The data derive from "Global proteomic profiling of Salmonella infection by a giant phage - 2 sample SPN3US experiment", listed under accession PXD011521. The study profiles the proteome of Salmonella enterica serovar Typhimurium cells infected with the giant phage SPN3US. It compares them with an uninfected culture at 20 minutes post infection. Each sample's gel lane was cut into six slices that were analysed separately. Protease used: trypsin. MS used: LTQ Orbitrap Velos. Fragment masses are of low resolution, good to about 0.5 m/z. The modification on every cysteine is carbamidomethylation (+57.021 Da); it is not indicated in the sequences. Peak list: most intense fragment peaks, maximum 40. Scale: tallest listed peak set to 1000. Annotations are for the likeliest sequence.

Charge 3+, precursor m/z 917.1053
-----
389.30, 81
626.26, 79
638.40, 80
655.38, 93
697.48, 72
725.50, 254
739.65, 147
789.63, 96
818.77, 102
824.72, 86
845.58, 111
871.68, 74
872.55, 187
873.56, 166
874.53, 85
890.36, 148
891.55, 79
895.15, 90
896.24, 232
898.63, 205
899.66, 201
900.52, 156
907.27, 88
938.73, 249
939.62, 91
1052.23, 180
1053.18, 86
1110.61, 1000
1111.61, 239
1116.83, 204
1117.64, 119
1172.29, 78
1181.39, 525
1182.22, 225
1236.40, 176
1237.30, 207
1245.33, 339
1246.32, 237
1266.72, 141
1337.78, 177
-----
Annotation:
y5: 638.40
y16^2: 845.58
y17^2: 938.73
y17^3: 626.26
y19^2: 1052.23
y20^2: 1116.83
y21^2: 1181.39
y22^2: 1245.33
b3: 389.30
y21-H2O^2: 1172.29
y14^2 or y6: 739.65
Peptide call: M[Oxidation]LQEENIWIVGTAGEADHTLYQSK
Confidence in the match: probable, 90%
Runners-up: n/a
PTMs: oxidation on M1 | Theoretical neutral mass: 2748.3065 Da | Error: -4.5 ppm | Cleavages seen: 7 of 23 | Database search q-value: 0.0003 | Precursor neutral mass: 2748.294 Da